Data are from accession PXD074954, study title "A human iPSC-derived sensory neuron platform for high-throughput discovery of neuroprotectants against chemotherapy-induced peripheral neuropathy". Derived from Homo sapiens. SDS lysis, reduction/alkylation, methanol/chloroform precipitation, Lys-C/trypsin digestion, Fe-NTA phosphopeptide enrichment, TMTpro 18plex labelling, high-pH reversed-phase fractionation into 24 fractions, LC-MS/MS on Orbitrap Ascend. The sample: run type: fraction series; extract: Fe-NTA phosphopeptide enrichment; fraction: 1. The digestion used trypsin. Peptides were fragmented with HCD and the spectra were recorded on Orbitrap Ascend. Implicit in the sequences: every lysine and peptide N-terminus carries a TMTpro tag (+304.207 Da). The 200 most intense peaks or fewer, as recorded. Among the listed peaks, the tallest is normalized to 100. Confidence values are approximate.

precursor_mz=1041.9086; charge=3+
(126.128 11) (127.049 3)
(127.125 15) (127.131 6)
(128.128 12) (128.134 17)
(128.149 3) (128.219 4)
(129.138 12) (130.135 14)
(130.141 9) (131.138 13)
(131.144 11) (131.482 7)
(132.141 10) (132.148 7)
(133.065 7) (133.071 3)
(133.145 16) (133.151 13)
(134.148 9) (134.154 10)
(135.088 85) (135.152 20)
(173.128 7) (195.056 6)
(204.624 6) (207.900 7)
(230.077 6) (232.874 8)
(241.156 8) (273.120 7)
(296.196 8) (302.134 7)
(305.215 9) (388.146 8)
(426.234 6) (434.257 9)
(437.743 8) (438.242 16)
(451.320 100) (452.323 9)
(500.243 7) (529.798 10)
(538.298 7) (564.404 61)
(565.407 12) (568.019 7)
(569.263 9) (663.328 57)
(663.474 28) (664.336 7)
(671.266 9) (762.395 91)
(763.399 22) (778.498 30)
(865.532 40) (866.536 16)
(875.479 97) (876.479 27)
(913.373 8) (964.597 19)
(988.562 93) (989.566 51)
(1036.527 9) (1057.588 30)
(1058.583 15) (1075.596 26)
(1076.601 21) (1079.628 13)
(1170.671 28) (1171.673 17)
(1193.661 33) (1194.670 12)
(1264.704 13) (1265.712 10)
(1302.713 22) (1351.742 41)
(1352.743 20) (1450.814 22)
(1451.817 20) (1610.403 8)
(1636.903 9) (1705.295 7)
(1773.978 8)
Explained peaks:
y1 +K: 451.320
y2 +I: 564.404
y3 +V: 663.474
y4 +D: 778.498
y5 +S: 865.532
y6 +V: 964.597
y7 +D: 1079.628
y8 +N: 1193.661
y9 +A: 1264.704
y10 +S: 1351.742
y11 +V: 1450.814
y13 +SV: 1636.903
b1 +E: 434.257
b3 +ND: 663.328
b4 +V: 762.395
b5 +I: 875.479
b6 +I: 988.562
b7 +S: 1075.596
b9 +IN: 1302.713
b7-H2O: 1057.588
b8-H2O: 1170.671
int. ND: 230.077
int. GQS: 273.120
int. DVS: 302.134
int. SAND: 388.146
cleaved tag: 305.215
reporter: 126.128
reporter: 127.125
reporter: 127.131
reporter: 128.128
reporter: 128.134
reporter: 129.138
reporter: 130.135
reporter: 130.141
reporter: 131.138
reporter: 131.144
reporter: 132.141
reporter: 132.148
reporter: 133.145
reporter: 133.151
reporter: 134.148
reporter: 134.154
reporter: 135.152
y1+i: 452.323
y2+i: 565.407
b3+i: 664.336
b4+i: 763.399
y5+i: 866.536
b5+i: 876.479
b6+i: 989.566
b7-H2O+i: 1058.583
b7+i: 1076.601
b8-H2O+i: 1171.673
y8+i: 1194.670
y9+i: 1265.712
y10+i: 1352.743
y11+i: 1451.817
Top hit: ENDVIISINGQSVVSANDVSDVIK (confidence 99%)
Molecular formula: C122[13C]14H229N31[15N]4O47 | Precursor error: +2.7 ppm | Explained intensity: 83% | Cleavages seen: 19 of 23 | Source protein: Serine protease HTRA1 (HTRA1, Q92743) | Position in protein: 430-453 | Protein's organism: Homo sapiens | Precursor neutral mass: 3122.704 Da | Stretches of unproven order: N2-D3, I8-N9, G10-Q11, S12-V13